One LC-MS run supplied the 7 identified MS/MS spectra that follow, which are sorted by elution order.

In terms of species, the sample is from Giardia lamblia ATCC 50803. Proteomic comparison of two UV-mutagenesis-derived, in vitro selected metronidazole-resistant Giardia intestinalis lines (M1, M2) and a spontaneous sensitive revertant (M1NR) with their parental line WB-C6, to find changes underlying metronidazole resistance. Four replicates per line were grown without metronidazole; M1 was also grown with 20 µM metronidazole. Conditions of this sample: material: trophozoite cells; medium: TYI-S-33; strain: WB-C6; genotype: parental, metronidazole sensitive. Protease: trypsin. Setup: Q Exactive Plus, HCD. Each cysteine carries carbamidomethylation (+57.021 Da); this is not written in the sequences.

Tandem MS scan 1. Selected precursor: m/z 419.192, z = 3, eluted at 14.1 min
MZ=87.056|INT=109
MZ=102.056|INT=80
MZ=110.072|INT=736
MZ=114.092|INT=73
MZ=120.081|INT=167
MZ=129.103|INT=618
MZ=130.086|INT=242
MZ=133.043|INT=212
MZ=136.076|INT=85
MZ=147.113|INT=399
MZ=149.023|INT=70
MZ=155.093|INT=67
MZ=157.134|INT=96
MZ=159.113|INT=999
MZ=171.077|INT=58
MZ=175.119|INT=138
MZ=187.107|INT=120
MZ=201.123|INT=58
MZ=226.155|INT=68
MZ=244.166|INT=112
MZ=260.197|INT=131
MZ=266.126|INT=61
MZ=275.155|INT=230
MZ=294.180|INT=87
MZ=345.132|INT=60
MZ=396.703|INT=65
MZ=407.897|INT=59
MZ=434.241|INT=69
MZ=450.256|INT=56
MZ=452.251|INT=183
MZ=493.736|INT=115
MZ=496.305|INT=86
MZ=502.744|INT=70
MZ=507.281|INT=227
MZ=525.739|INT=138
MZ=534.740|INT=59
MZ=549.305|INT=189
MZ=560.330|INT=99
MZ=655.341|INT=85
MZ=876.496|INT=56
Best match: CTDKDSPGTFK (confidence 90%)
Cleavages seen: 4 of 10 | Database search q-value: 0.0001
Marked peaks:
MZ=87.056|INT=109 unassigned
MZ=102.056|INT=80 unassigned
MZ=110.072|INT=736 unassigned
MZ=114.092|INT=73 unassigned
MZ=120.081|INT=167 F immonium
MZ=129.103|INT=618 y1-H2O
MZ=130.086|INT=242 y1-NH3
MZ=133.043|INT=212 a1
MZ=136.076|INT=85 unassigned
MZ=147.113|INT=399 y1
MZ=149.023|INT=70 unassigned
MZ=155.093|INT=67 unassigned
MZ=157.134|INT=96 unassigned
MZ=159.113|INT=999 unassigned
MZ=171.077|INT=58 unassigned
MZ=175.119|INT=138 unassigned
MZ=187.107|INT=120 unassigned
MZ=201.123|INT=58 unassigned
MZ=226.155|INT=68 unassigned
MZ=244.166|INT=112 unassigned
MZ=260.197|INT=131 unassigned
MZ=266.126|INT=61 unassigned
MZ=275.155|INT=230 y5(2+)
MZ=294.180|INT=87 y2
MZ=345.132|INT=60 b6-H2O(2+)
MZ=396.703|INT=65 unassigned
MZ=407.897|INT=59 unassigned
MZ=434.241|INT=69 y4-H2O
MZ=450.256|INT=56 unassigned
MZ=452.251|INT=183 y4
MZ=493.736|INT=115 unassigned
MZ=496.305|INT=86 unassigned
MZ=502.744|INT=70 unassigned
MZ=507.281|INT=227 unassigned
MZ=525.739|INT=138 unassigned
MZ=534.740|INT=59 unassigned
MZ=549.305|INT=189 y5
MZ=560.330|INT=99 unassigned
MZ=655.341|INT=85 unassigned
MZ=876.496|INT=56 unassigned

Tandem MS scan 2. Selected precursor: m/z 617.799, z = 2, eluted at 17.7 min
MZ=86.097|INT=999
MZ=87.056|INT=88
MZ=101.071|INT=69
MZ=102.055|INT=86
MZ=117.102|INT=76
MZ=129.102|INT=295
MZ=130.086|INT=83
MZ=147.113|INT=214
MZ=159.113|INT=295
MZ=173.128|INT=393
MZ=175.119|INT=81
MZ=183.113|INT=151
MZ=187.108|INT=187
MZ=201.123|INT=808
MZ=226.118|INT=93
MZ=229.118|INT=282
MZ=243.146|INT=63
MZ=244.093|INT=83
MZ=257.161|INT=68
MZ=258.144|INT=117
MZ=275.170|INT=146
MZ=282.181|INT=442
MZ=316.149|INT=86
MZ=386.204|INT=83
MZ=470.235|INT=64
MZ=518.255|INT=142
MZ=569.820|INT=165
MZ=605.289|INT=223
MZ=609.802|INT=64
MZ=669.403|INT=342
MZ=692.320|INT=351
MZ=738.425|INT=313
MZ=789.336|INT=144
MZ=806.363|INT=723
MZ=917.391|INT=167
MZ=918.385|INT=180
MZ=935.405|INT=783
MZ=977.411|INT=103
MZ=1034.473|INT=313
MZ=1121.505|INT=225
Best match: LSVENSSNEQK (confidence 99%)
Cleavages seen: 9 of 10 | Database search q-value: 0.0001
Marked peaks:
MZ=86.097|INT=999 L/I immonium
MZ=87.056|INT=88 N immonium
MZ=101.071|INT=69 Q immonium
MZ=102.055|INT=86 E immonium
MZ=117.102|INT=76 unassigned
MZ=129.102|INT=295 y1-H2O
MZ=130.086|INT=83 y1-NH3
MZ=147.113|INT=214 y1
MZ=159.113|INT=295 int. SV-CO
MZ=173.128|INT=393 a2
MZ=175.119|INT=81 unassigned
MZ=183.113|INT=151 b2-H2O
MZ=187.108|INT=187 int. SV
MZ=201.123|INT=808 b2
MZ=226.118|INT=93 unassigned
MZ=229.118|INT=282 int. VE
MZ=243.146|INT=63 unassigned
MZ=244.093|INT=83 int. EN
MZ=257.161|INT=68 y2-H2O
MZ=258.144|INT=117 y2-NH3
MZ=275.170|INT=146 y2
MZ=282.181|INT=442 b3-H2O
MZ=316.149|INT=86 int. SVE
MZ=386.204|INT=83 y3-H2O
MZ=470.235|INT=64 unassigned
MZ=518.255|INT=142 y4
MZ=569.820|INT=165 unassigned
MZ=605.289|INT=223 y5
MZ=609.802|INT=64 unassigned
MZ=669.403|INT=342 unassigned
MZ=692.320|INT=351 y6
MZ=738.425|INT=313 unassigned
MZ=789.336|INT=144 y7-NH3
MZ=806.363|INT=723 y7
MZ=917.391|INT=167 y8-H2O
MZ=918.385|INT=180 y8-NH3
MZ=935.405|INT=783 y8
MZ=977.411|INT=103 unassigned
MZ=1034.473|INT=313 y9
MZ=1121.505|INT=225 y10

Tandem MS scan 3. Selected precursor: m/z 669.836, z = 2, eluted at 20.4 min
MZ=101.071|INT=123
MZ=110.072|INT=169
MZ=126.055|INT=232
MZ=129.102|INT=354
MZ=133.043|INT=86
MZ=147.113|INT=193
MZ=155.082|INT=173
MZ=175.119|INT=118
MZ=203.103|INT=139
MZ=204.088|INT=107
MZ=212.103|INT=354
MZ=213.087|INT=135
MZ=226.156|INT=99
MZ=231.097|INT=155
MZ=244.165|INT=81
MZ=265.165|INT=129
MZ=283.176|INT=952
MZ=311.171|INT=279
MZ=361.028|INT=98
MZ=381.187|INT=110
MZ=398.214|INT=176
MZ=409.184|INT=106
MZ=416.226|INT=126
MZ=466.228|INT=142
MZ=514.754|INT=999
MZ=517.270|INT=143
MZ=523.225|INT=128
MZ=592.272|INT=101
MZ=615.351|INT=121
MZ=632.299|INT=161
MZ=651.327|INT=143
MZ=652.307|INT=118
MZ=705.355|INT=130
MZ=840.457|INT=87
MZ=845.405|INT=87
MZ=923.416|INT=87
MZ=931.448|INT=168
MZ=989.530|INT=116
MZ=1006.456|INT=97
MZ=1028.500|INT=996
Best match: GPGVPPGTENSAQK (confidence 90%)
Cleavages seen: 5 of 13 | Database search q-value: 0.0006
Marked peaks:
MZ=101.071|INT=123 Q immonium
MZ=110.072|INT=169 unassigned
MZ=126.055|INT=232 unassigned
MZ=129.102|INT=354 y1-H2O
MZ=133.043|INT=86 unassigned
MZ=147.113|INT=193 y1
MZ=155.082|INT=173 b2
MZ=175.119|INT=118 unassigned
MZ=203.103|INT=139 int. TE-CO
MZ=204.088|INT=107 unassigned
MZ=212.103|INT=354 b3
MZ=213.087|INT=135 int. TE-H2O
MZ=226.156|INT=99 unassigned
MZ=231.097|INT=155 int. TE
MZ=244.165|INT=81 unassigned
MZ=265.165|INT=129 unassigned
MZ=283.176|INT=952 a4
MZ=311.171|INT=279 b4
MZ=361.028|INT=98 unassigned
MZ=381.187|INT=110 unassigned
MZ=398.214|INT=176 unassigned
MZ=409.184|INT=106 y8-NH3(2+)
MZ=416.226|INT=126 unassigned
MZ=466.228|INT=142 y9(2+)
MZ=514.754|INT=999 y10(2+)
MZ=517.270|INT=143 unassigned
MZ=523.225|INT=128 unassigned
MZ=592.272|INT=101 unassigned
MZ=615.351|INT=121 unassigned
MZ=632.299|INT=161 unassigned
MZ=651.327|INT=143 unassigned
MZ=652.307|INT=118 unassigned
MZ=705.355|INT=130 unassigned
MZ=840.457|INT=87 unassigned
MZ=845.405|INT=87 unassigned
MZ=923.416|INT=87 unassigned
MZ=931.448|INT=168 y9
MZ=989.530|INT=116 unassigned
MZ=1006.456|INT=97 unassigned
MZ=1028.500|INT=996 y10

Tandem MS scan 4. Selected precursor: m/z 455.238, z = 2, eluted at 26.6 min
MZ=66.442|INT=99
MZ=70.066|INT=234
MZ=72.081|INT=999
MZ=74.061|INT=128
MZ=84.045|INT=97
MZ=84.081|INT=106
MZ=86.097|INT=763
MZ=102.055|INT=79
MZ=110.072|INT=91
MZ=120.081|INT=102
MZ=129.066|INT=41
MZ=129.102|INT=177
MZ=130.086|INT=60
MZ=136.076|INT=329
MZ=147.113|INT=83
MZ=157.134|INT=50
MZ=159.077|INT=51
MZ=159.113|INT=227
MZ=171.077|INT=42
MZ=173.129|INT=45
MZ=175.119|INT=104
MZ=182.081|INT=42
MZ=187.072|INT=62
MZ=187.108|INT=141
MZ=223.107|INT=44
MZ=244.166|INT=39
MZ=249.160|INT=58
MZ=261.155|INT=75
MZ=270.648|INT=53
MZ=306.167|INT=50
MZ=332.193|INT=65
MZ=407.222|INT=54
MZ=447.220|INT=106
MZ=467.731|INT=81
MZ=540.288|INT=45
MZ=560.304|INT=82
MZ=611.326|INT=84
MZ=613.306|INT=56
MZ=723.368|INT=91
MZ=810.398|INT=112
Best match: VSYIDANK (confidence 99%)
Cleavages seen: 7 of 7 | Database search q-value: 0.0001
Marked peaks:
MZ=66.442|INT=99 unassigned
MZ=70.066|INT=234 unassigned
MZ=72.081|INT=999 V immonium
MZ=74.061|INT=128 unassigned
MZ=84.045|INT=97 unassigned
MZ=84.081|INT=106 K-NH3 immonium
MZ=86.097|INT=763 L/I immonium
MZ=102.055|INT=79 unassigned
MZ=110.072|INT=91 unassigned
MZ=120.081|INT=102 unassigned
MZ=129.066|INT=41 unassigned
MZ=129.102|INT=177 y1-H2O
MZ=130.086|INT=60 y1-NH3
MZ=136.076|INT=329 Y immonium
MZ=147.113|INT=83 y1
MZ=157.134|INT=50 unassigned
MZ=159.077|INT=51 int. DA-CO
MZ=159.113|INT=227 a2
MZ=171.077|INT=42 unassigned
MZ=173.129|INT=45 unassigned
MZ=175.119|INT=104 unassigned
MZ=182.081|INT=42 unassigned
MZ=187.072|INT=62 int. DA
MZ=187.108|INT=141 b2
MZ=223.107|INT=44 unassigned
MZ=244.166|INT=39 unassigned
MZ=249.160|INT=58 unassigned
MZ=261.155|INT=75 y2
MZ=270.648|INT=53 unassigned
MZ=306.167|INT=50 unassigned
MZ=332.193|INT=65 y3
MZ=407.222|INT=54 unassigned
MZ=447.220|INT=106 y4
MZ=467.731|INT=81 unassigned
MZ=540.288|INT=45 unassigned
MZ=560.304|INT=82 y5
MZ=611.326|INT=84 unassigned
MZ=613.306|INT=56 unassigned
MZ=723.368|INT=91 y6
MZ=810.398|INT=112 y7

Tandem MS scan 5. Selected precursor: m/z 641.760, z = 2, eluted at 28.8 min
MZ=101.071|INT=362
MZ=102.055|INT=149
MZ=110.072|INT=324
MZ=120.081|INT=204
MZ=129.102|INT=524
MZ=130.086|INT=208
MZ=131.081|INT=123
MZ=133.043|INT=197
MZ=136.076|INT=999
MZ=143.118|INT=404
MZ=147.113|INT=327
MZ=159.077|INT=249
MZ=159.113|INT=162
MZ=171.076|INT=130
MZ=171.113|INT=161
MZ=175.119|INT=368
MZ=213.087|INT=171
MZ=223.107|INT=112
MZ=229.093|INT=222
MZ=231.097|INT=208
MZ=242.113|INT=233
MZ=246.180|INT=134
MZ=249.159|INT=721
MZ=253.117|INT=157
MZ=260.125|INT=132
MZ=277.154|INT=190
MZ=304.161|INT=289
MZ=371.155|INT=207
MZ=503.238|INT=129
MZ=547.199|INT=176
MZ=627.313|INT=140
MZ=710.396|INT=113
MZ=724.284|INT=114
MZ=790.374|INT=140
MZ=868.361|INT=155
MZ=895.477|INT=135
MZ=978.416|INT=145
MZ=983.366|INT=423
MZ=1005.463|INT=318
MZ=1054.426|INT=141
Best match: NNADCFEQER (confidence 90%)
Cleavages seen: 4 of 9 | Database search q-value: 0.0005
Marked peaks:
MZ=101.071|INT=362 Q immonium
MZ=102.055|INT=149 E immonium
MZ=110.072|INT=324 unassigned
MZ=120.081|INT=204 F immonium
MZ=129.102|INT=524 unassigned
MZ=130.086|INT=208 unassigned
MZ=131.081|INT=123 unassigned
MZ=133.043|INT=197 C(cam) immonium
MZ=136.076|INT=999 unassigned
MZ=143.118|INT=404 unassigned
MZ=147.113|INT=327 unassigned
MZ=159.077|INT=249 unassigned
MZ=159.113|INT=162 unassigned
MZ=171.076|INT=130 unassigned
MZ=171.113|INT=161 unassigned
MZ=175.119|INT=368 y1
MZ=213.087|INT=171 unassigned
MZ=223.107|INT=112 unassigned
MZ=229.093|INT=222 b2
MZ=231.097|INT=208 unassigned
MZ=242.113|INT=233 unassigned
MZ=246.180|INT=134 unassigned
MZ=249.159|INT=721 unassigned
MZ=253.117|INT=157 unassigned
MZ=260.125|INT=132 unassigned
MZ=277.154|INT=190 unassigned
MZ=304.161|INT=289 y2
MZ=371.155|INT=207 unassigned
MZ=503.238|INT=129 unassigned
MZ=547.199|INT=176 unassigned
MZ=627.313|INT=140 unassigned
MZ=710.396|INT=113 unassigned
MZ=724.284|INT=114 unassigned
MZ=790.374|INT=140 unassigned
MZ=868.361|INT=155 y6
MZ=895.477|INT=135 unassigned
MZ=978.416|INT=145 unassigned
MZ=983.366|INT=423 unassigned
MZ=1005.463|INT=318 unassigned
MZ=1054.426|INT=141 y8

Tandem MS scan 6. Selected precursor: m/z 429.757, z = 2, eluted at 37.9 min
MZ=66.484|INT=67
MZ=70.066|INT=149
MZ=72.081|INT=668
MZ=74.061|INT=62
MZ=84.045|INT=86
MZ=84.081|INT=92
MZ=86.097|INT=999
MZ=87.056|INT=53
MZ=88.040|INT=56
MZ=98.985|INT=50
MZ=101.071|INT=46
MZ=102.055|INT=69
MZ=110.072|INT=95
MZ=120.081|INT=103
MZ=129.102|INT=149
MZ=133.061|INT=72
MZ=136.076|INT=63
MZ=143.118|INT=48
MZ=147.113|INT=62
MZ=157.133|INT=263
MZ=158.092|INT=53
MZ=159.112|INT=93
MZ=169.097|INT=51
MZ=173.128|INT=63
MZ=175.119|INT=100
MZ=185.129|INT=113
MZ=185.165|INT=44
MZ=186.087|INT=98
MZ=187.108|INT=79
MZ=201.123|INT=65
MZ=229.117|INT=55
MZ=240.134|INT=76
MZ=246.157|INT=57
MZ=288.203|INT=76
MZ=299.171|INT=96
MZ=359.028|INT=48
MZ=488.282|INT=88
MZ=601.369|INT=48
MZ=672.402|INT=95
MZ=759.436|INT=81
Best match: VSALLEAR (confidence 98%)
Cleavages seen: 6 of 7 | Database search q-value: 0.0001
Marked peaks:
MZ=66.484|INT=67 unassigned
MZ=70.066|INT=149 unassigned
MZ=72.081|INT=668 V immonium
MZ=74.061|INT=62 unassigned
MZ=84.045|INT=86 E-H2O immonium
MZ=84.081|INT=92 unassigned
MZ=86.097|INT=999 L/I immonium
MZ=87.056|INT=53 unassigned
MZ=88.040|INT=56 unassigned
MZ=98.985|INT=50 unassigned
MZ=101.071|INT=46 unassigned
MZ=102.055|INT=69 E immonium
MZ=110.072|INT=95 unassigned
MZ=120.081|INT=103 unassigned
MZ=129.102|INT=149 unassigned
MZ=133.061|INT=72 unassigned
MZ=136.076|INT=63 unassigned
MZ=143.118|INT=48 unassigned
MZ=147.113|INT=62 unassigned
MZ=157.133|INT=263 int. AL-CO
MZ=158.092|INT=53 y1-NH3
MZ=159.112|INT=93 a2
MZ=169.097|INT=51 b2-H2O
MZ=173.128|INT=63 unassigned
MZ=175.119|INT=100 y1
MZ=185.129|INT=113 int. AL
MZ=185.165|INT=44 unassigned
MZ=186.087|INT=98 unassigned
MZ=187.108|INT=79 b2
MZ=201.123|INT=65 unassigned
MZ=229.117|INT=55 unassigned
MZ=240.134|INT=76 b3-H2O
MZ=246.157|INT=57 y2
MZ=288.203|INT=76 unassigned
MZ=299.171|INT=96 unassigned
MZ=359.028|INT=48 unassigned
MZ=488.282|INT=88 y4
MZ=601.369|INT=48 y5
MZ=672.402|INT=95 y6
MZ=759.436|INT=81 y7

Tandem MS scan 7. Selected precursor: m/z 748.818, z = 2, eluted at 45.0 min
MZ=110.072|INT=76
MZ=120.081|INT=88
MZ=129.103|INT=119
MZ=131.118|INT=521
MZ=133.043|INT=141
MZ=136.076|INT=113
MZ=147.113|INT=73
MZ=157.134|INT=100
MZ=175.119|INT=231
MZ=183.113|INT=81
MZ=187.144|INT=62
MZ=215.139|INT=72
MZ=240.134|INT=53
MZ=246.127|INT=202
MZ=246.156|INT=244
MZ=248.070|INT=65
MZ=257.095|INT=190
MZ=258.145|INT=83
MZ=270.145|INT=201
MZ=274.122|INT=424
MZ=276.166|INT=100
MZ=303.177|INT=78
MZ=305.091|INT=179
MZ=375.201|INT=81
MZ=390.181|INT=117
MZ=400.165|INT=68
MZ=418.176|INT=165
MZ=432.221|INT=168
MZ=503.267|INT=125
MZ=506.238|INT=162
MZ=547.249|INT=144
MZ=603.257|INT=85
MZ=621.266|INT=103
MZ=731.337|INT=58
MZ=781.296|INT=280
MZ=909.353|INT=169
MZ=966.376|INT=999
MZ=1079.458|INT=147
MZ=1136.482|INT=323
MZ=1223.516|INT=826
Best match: LCSGLGQCDMEAR (confidence 99%)
Cleavages seen: 11 of 12 | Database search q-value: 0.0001
Marked peaks:
MZ=110.072|INT=76 unassigned
MZ=120.081|INT=88 unassigned
MZ=129.103|INT=119 unassigned
MZ=131.118|INT=521 unassigned
MZ=133.043|INT=141 C(cam) immonium
MZ=136.076|INT=113 unassigned
MZ=147.113|INT=73 unassigned
MZ=157.134|INT=100 unassigned
MZ=175.119|INT=231 y1
MZ=183.113|INT=81 unassigned
MZ=187.144|INT=62 unassigned
MZ=215.139|INT=72 unassigned
MZ=240.134|INT=53 int. SGL-H2O
MZ=246.127|INT=202 a2
MZ=246.156|INT=244 y2
MZ=248.070|INT=65 int. CS
MZ=257.095|INT=190 unassigned
MZ=258.145|INT=83 int. SGL
MZ=270.145|INT=201 unassigned
MZ=274.122|INT=424 b2
MZ=276.166|INT=100 unassigned
MZ=303.177|INT=78 unassigned
MZ=305.091|INT=179 int. CSG
MZ=375.201|INT=81 y3
MZ=390.181|INT=117 a4
MZ=400.165|INT=68 b4-H2O
MZ=418.176|INT=165 b4
MZ=432.221|INT=168 unassigned
MZ=503.267|INT=125 unassigned
MZ=506.238|INT=162 y4
MZ=547.249|INT=144 unassigned
MZ=603.257|INT=85 y5-H2O
MZ=621.266|INT=103 y5
MZ=731.337|INT=58 unassigned
MZ=781.296|INT=280 y6
MZ=909.353|INT=169 y7
MZ=966.376|INT=999 y8
MZ=1079.458|INT=147 y9
MZ=1136.482|INT=323 y10
MZ=1223.516|INT=826 y11